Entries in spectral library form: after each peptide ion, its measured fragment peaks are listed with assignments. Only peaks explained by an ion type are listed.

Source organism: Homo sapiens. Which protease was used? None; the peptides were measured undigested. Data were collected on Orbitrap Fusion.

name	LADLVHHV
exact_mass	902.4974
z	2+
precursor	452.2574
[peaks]
110.071 (814) (imm. H)
118.086 (17) (y1+)
157.134 (609) (a2+)
185.129 (269) (b2+)
187.071 (25) (int AD)
201.123 (138) (int DL-CO)
229.119 (113) (int DL)
237.135 (222) (y2-H2O+)
247.131 (67) (int HH-CO)
255.145 (1000) (y2+)
275.126 (422) (int HH)
300.156 (466) (b3+)
350.218 (132) (int LVH)
374.194 (205) (y3-H2O+)
392.206 (647) (y3+)
465.246 (302) (int DLVH)
491.272 (207) (y4+)
604.358 (131) (y5+)
701.378 (50) (y6-H2O+)
719.385 (258) (y6+)
790.419 (246) (y7+)
$$$$
How sure: 99%

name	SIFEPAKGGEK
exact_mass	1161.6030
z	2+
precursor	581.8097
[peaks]
102.054 (47) (imm. E)
120.081 (166) (imm. F)
129.102 (160) (y1-H2O+)
147.113 (22) (y1+)
173.129 (424) (a2+)
201.124 (139) (b2+)
249.124 (75) (int FE-CO)
277.119 (51) (int FE)
297.192 (32) (int PAK)
343.696 (124) (y7++)
348.192 (38) (b3+)
390.199 (98) (y4+)
518.295 (131) (y5+)
540.278 (63) (int PAKGGE)
589.332 (41) (y6+)
686.384 (1000) (y7+)
797.417 (109) (y8-H2O+)
815.426 (165) (y8+)
962.493 (457) (y9+)
$$$$
How sure: 99%

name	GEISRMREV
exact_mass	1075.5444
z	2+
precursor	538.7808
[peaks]
159.077 (30) (a2+)
187.072 (41) (b2+)
229.118 (11) (y2-H2O+)
529.774 (21) (precursor-H2O++)
530.264 (12) (precursor-NH3++)
534.270 (22) (y4+)
543.290 (13) (b5+)
673.346 (27) (y5-NH3+)
760.378 (183) (y6-NH3+)
813.403 (19) (b7-NH3+)
830.431 (43) (b7+)
873.463 (84) (y7-NH3+)
890.488 (86) (y7+)
931.479 (33) (a8+)
942.449 (14) (b8-NH3+)
959.471 (42) (b8+)
1076.552 (1000) (precursor+)
$$$$
How sure: 99%

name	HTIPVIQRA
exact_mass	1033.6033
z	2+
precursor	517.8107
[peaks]
110.071 (325) (imm. H)
197.130 (41) (int PV)
211.120 (43) (a2+)
221.104 (52) (b2-H2O+)
229.131 (15) (y2-NH3+)
239.114 (242) (b2+)
242.150 (34) (int IQ)
310.214 (45) (int IPV)
334.188 (15) (b3-H2O+)
357.189 (22) (y3-NH3+)
473.286 (22) (b8++)
487.301 (36) (y4+)
508.804 (82) (precursor-H2O++)
594.377 (18) (int PVIQR)
666.394 (87) (y6-NH3+)
683.421 (1000) (y6+)
796.505 (348) (y7+)
897.554 (476) (y8+)
$$$$
How sure: 99%